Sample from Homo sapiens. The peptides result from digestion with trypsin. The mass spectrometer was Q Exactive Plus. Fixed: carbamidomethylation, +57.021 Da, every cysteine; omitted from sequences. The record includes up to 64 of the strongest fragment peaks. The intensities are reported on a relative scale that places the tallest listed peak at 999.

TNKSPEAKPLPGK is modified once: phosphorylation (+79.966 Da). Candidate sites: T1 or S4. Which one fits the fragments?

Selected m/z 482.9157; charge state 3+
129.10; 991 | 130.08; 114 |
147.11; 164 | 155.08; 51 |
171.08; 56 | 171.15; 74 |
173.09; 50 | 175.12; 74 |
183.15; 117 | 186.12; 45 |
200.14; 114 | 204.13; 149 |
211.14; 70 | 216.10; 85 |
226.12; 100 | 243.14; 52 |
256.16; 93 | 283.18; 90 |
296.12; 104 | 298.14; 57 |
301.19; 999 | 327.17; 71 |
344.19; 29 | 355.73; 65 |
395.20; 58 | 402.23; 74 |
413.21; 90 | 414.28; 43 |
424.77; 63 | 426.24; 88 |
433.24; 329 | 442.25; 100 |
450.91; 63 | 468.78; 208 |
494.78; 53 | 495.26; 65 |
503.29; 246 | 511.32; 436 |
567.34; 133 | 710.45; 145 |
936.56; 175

Judged by b(2) at 216.10 and b(3) at 344.19, the fit is to S4 and not to T1. site: S4 | peptide: TNKS(+79.97)PEAKPLPGK.

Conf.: confident
Annotation: 129.10 = y(1)-H2O | 130.08 = y(1)-NH3 | 147.11 = y(1) | 155.08 = int(PG) | 183.15 = int(PL-CO) | 186.12 = y(2)-H2O | 204.13 = y(2) | 211.14 = int(PL) | 216.10 = b(2) | 243.14 = int(NK) | 256.16 = y(5)++ | 283.18 = y(3)-H2O | 298.14 = int(PEA) | 301.19 = y(3) | 327.17 = b(3)-NH3 | 344.19 = b(3) | 355.73 = y(7)++ | 413.21 = b(4)-H3PO4 | 414.28 = y(4) | 468.78 = y(9)++ | 503.29 = y(10)-H3PO4++ | 511.32 = y(5) | 567.34 = y(11)-H3PO4++ | 710.45 = y(7) | 936.56 = y(9)